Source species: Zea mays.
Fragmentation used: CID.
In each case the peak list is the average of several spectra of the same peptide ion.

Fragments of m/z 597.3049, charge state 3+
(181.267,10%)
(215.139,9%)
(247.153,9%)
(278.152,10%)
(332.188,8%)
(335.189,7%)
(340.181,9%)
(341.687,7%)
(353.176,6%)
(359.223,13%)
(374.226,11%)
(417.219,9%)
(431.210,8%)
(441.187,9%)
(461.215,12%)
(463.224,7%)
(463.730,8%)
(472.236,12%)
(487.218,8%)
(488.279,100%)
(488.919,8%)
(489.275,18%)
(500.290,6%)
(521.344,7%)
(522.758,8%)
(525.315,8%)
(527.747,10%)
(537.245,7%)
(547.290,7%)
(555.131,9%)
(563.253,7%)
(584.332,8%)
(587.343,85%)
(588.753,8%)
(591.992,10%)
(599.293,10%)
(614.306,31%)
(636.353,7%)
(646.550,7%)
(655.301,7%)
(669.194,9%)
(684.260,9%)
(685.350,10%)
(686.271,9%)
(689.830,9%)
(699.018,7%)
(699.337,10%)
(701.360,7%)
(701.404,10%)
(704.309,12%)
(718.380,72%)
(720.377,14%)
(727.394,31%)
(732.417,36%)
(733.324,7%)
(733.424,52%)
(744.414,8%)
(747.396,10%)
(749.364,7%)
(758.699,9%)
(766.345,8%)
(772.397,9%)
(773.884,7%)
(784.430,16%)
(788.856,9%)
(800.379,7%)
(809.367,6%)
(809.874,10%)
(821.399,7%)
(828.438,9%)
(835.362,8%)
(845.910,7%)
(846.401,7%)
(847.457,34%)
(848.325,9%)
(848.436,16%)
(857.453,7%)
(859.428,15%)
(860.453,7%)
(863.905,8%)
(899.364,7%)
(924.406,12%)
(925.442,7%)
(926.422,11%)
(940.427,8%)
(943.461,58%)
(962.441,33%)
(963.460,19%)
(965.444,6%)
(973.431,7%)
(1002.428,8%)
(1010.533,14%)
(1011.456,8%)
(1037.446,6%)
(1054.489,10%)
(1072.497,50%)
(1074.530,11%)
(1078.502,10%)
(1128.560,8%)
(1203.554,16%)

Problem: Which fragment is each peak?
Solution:
488.28  y4
587.34  y5 +V
718.38  y6 +M
962.44  y8 +DE
614.31  b5
727.39  b6 +L
828.44  b7 +T
943.46  b8 +D
472.24  b8++
1072.50  b9 +E
1203.55  b10 +M
701.36  y6-NH3
766.35  y13-NH3++
925.44  b8-H2O
926.42  b8-NH3
463.22  b8-H2O++
463.73  b8-NH3++
1054.49  b9-H2O
527.75  b9-H2O++
215.14  internal LT
489.28  y4 isotope
963.46  y8 isotope

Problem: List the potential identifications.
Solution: KLQEDLTDEMVELAR
Assignment confidence: 99%

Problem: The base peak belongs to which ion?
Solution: m/z 488.279 is y4: the last 4 residues (ELAR), charge 1+.